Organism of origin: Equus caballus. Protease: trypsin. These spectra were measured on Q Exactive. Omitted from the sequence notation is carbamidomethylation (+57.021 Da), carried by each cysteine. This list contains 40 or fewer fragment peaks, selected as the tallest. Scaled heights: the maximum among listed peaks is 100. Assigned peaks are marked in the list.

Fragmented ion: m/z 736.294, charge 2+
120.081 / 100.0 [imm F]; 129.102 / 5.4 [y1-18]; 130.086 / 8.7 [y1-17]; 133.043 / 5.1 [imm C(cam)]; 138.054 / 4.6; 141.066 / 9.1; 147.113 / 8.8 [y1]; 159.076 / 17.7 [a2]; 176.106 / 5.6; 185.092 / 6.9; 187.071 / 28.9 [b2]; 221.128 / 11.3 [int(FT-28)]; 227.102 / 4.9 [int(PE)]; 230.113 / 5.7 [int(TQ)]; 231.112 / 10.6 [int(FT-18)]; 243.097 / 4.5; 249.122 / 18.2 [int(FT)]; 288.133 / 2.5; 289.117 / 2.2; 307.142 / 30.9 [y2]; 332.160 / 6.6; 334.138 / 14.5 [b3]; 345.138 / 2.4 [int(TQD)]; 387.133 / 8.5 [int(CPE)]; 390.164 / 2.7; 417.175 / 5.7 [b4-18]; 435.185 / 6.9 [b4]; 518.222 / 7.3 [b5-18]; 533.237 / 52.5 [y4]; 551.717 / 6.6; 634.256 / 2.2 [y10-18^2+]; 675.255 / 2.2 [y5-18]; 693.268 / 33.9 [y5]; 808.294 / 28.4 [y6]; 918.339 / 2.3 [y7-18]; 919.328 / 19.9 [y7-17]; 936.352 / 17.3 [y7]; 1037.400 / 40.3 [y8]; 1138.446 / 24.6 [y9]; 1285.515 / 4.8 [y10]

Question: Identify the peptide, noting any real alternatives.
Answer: GEFTTQDCPECK (0.99)

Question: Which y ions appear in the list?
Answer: y1, y2, y4, y5, y6, y7, y8, y9 and y10.

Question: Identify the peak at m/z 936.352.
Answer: m/z 936.352, ion y7, the last 7 residues (QDCPECK), charge 1+.

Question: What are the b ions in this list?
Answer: b2, b3 and b4.